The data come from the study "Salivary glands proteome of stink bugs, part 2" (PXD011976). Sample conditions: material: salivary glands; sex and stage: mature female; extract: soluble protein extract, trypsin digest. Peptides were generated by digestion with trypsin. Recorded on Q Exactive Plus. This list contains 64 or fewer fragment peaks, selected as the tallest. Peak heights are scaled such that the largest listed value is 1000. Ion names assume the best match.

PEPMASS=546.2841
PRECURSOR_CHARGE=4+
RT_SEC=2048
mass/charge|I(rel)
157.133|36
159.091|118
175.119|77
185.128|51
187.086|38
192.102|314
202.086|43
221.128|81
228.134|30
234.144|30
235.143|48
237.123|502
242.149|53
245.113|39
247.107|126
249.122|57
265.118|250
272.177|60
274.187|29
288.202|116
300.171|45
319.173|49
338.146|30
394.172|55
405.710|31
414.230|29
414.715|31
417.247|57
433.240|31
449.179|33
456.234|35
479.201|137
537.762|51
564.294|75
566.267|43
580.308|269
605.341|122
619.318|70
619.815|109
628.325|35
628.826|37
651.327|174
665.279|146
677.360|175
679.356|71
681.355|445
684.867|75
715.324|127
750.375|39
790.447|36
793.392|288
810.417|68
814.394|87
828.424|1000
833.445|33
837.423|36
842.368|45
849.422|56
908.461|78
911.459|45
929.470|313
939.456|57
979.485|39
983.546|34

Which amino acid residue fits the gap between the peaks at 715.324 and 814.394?
Delta = 99.070; match: valine (V) (residue mass 99.068).

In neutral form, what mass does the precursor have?
Subtract 1.00728 from the m/z and multiply the result by 4: 2181.107 Da.

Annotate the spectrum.
234.144 [y2 +SK] | 433.240 [y4 +AQ] | 580.308 [y5 +F] | 677.360 [y6 +P] | 790.447 [y7 +L] | 564.294 [y10++ +AEH] | 628.325 [y11++ +Q] | 684.867 [y12++ +L] | 414.230 [b4] | 715.324 [b7 +GED] | 814.394 [b8 +V] | 619.815 [y11-NH3++] | 793.392 [b15-NH3++] | 338.146 [internal AEH] | 628.826 [y11++ M+1]

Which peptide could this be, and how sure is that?
  GKVEGEDVLQAEHLPFAQSK - confident
Further peaks fit a co-eluting peptide: YTFTYELR, charge 2, m/z 546.77; its peaks: 175.119 [y1] | 265.118 [b2] | 288.202 [y2] | 417.247 [y3] | 681.355 [y5] | 828.424 [y6] | 929.470 [y7]